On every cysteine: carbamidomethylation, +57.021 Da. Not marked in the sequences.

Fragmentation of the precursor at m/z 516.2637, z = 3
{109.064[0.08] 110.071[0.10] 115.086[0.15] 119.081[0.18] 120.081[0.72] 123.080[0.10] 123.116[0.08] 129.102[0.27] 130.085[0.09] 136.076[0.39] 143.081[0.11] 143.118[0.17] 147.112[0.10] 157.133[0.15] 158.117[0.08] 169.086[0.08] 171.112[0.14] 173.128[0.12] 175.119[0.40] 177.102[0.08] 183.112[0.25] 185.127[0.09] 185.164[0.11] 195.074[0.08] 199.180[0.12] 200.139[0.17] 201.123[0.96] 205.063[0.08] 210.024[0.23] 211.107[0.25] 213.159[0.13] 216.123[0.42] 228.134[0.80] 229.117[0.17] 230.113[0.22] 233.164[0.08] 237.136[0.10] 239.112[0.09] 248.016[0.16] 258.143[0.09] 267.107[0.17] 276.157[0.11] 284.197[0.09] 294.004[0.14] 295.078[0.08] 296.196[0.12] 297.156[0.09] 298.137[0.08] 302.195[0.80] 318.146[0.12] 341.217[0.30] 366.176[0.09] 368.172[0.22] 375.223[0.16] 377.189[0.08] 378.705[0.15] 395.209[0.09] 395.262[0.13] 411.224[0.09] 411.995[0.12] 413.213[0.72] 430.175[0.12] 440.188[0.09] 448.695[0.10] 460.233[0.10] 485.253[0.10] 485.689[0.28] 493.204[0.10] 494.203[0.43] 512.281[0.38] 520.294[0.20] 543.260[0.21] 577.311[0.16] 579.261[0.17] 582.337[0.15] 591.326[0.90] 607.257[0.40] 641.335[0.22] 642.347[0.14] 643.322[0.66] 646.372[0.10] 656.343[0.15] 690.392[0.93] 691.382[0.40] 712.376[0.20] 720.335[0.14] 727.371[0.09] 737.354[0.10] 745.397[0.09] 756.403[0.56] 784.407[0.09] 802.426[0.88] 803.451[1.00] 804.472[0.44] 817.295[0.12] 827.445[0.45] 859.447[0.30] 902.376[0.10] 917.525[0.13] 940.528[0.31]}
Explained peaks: immonium H at 110.071, a2 at 115.086, y1-H2O at 129.102, y1-NH3 at 130.085, b2 at 143.081, y1 at 147.112, y2-H2O at 258.143, y2 at 276.157, y6²⁺ at 378.705, y3 at 413.213, b5-CH4SO at 430.175, y4 at 512.281, b6-CH4SO at 543.260, a6 at 579.261, b6 at 607.257, y5 at 643.322, b7-CH4SO at 656.343, b7 at 720.335, y6 at 756.403, y7 at 827.445, y8 at 940.528
Proposed sequence: AAM(ox)M(ox)GILALMVHEK
ID confidence: 99%
Modifications: oxidation on M3 and oxidation on M4; Monoisotopic mass: 1545.7717 Da; Mass error: -1.6 ppm; Matched intensity: 23%; Precursor neutral mass: 1545.769 Da; Stretches of unproven order: M3-I6

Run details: Experimental condition: organism: bacterioplankton community (unclassified bacteria); material: seawater, 0.2-3 µm filter fraction (free-living bacteria); setting: coastal North Sea, 1 m depth, spring phytoplankton bloom; time: sampling day 7; time of day: 9 pm (late); fraction: gel slice 19. Proteolysis was carried out with trypsin. Instrument = Q Exactive; fragmentation = HCD.